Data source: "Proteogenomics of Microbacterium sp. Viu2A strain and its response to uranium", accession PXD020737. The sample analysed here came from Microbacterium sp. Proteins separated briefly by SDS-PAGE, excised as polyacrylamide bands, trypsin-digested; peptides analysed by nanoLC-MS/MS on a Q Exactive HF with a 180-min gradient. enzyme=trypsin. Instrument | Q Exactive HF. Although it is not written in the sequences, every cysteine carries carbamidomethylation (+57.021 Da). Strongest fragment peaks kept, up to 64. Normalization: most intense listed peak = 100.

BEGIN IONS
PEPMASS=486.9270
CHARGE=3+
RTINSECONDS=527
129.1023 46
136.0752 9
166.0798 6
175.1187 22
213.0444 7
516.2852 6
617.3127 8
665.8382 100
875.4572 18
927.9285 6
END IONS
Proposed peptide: KPSDRPSSSATVAR
Assignment confidence: 90%
PTMs: none; Molecular formula: C59H103N21O22; Monoisotopic mass: 1457.7587 Da; Intensity explained: 68%; Bond coverage: 5 of 13
Explained peaks: 665.8382 = y13^2+ | 175.1187 = y1 | 875.4572 = y9 | 617.3127 = y12^2+ | 516.2852 = y10^2+